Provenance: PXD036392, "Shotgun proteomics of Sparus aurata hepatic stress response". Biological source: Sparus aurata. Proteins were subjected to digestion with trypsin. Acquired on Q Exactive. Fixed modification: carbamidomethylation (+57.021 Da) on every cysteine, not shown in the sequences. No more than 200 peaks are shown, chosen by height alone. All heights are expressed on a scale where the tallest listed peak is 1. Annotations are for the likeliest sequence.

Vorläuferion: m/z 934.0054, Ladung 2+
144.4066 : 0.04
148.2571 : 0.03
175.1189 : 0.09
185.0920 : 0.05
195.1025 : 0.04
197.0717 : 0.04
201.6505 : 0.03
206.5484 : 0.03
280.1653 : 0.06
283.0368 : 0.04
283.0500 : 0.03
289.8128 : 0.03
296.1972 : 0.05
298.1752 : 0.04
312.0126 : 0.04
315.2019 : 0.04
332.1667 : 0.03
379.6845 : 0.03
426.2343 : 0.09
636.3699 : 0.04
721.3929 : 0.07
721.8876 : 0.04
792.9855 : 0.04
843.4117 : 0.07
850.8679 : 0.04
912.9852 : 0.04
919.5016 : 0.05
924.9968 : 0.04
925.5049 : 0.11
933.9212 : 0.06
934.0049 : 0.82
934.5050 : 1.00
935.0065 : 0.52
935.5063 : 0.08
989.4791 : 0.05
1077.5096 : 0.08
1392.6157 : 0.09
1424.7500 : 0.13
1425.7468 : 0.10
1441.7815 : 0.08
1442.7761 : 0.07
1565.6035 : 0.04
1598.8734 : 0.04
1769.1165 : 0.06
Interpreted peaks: y1 +R 175.1189; y12 1441.7815; y12++ 721.3929; b2 +SP 185.0920; b3 +L 298.1752; b4 +Q 426.2343; b6 +PL 636.3699; y12-NH3 1424.7500; b3-H2O 280.1653; precursor-H2O++ 924.9968; precursor++ 934.0049; precursor++ M+1 934.5050; precursor++ M+2 935.0065; precursor++ M+3 935.5063; y12-NH3 M+1 1425.7468; y12 M+1 1442.7761
Assignment: SPLQPLTEAETQQLRR 90%
Mods: none; Calculated monoisotopic mass: 1865.9959 Da; Share of listed intensity explained: 71%; Backbone bonds with an ion: 5 of 15; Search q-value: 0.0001; Protein match: 4-hydroxy-2-oxoglutarate aldolase, mitochondrial (HOGA1, A0A671WT36); Residues: 305-320